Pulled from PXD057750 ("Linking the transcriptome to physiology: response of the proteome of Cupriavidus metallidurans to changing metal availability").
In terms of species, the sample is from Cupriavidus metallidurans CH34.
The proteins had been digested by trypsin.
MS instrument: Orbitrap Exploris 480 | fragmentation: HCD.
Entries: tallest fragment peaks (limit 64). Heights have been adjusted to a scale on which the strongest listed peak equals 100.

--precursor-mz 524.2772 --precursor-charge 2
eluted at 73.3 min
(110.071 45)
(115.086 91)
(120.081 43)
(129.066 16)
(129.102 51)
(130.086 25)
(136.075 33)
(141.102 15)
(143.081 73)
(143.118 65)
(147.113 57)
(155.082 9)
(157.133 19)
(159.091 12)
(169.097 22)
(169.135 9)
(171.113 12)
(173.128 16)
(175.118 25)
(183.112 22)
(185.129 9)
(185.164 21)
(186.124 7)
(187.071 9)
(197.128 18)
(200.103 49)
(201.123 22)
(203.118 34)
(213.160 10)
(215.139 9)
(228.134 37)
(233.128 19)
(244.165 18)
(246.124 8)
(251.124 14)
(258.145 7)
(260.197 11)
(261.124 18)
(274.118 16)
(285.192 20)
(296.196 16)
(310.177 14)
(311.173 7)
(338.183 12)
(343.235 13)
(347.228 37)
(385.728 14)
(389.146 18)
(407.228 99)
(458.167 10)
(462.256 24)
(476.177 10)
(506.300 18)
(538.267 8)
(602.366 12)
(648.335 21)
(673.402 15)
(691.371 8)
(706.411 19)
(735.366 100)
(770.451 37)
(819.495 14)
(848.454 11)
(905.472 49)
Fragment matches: 147.113 = y1 +K, 260.197 = y2 +L, 347.228 = y3 +S, 462.256 = y4 +D, 648.335 = y5 +W, 735.366 = y6 +S, 848.454 = y7 +I, 905.472 = y8 +G, 143.081 = b2 +AA, 200.103 = b3 +G, 129.102 = y1-H2O, 130.086 = y1-NH3, 115.086 = a2, 258.145 = GIS internal, 389.146 = SWD internal, 476.177 = SWDS internal, 159.091 = immonium W
Leading candidate: AAGISWDSLK
Confidence: very high, 99%
PTMs: none
Formula: C47H74N12O15
Calculated mass: 1046.5397 Da
Mass error: +0.2 ppm
Matched intensity: 40%
Bond coverage: 8 of 9
From protein: Molybdopterin oxidoreductase (Rmet_3151, Q1LIK3)
Protein positions: 506-515
Neutral mass: 1046.540 Da
Likely co-fragmented peptide: GAVLTVVPYK/2 at m/z 523.82, with 129.066 = b2, 228.134 = b3, 310.177 = y2, 407.228 = y3, 506.300 = y4, 706.411 = y6, 819.495 = y7